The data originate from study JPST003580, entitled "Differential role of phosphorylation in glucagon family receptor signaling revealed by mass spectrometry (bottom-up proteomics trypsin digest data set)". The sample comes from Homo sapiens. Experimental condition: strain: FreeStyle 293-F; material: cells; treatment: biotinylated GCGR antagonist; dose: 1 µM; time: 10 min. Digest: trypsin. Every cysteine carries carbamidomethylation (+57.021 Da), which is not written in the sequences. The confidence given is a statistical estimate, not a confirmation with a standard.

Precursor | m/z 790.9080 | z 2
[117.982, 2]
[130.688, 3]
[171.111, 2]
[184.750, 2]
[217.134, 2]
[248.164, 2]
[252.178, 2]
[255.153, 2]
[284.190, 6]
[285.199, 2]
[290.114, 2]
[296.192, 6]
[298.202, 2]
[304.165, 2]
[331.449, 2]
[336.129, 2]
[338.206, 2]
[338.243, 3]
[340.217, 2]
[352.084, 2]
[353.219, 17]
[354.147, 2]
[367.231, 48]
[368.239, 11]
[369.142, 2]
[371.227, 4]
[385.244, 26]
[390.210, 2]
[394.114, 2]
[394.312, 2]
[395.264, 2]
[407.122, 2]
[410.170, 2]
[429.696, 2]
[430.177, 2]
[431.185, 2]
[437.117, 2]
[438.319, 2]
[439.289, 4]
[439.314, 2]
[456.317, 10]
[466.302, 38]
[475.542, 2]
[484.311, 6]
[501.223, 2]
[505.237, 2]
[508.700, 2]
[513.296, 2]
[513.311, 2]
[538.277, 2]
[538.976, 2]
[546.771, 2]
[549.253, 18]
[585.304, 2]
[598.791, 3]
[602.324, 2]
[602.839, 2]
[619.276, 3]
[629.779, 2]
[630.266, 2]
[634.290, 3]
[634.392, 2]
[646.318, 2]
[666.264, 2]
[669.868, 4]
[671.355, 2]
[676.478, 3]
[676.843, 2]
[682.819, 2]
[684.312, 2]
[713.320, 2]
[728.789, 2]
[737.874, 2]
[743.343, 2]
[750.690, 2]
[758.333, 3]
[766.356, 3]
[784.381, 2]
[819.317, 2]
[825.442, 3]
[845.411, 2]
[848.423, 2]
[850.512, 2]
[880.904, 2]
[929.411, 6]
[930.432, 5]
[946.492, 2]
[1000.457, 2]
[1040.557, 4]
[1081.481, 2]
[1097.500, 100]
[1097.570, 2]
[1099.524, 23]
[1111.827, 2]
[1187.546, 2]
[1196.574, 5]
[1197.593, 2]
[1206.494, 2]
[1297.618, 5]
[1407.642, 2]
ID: AVITVPAYFNDSQR
Confidence: high
Bonds covered: 10 of 13 | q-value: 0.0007
Matched peaks: {"390.210": "y3+", "505.237": "y4+", "619.276": "y5+", "766.356": "y6+", "929.411": "y7+", "1000.457": "y8+", "1097.500": "y9+", "549.253": "y9++", "1196.574": "y10+", "598.791": "y10++", "1297.618": "y11+", "171.111": "b2+", "385.244": "b4+", "484.311": "b5+", "367.231": "b4-H2O+", "466.302": "b5-H2O+", "634.392": "b7-H2O+", "456.317": "a5+"}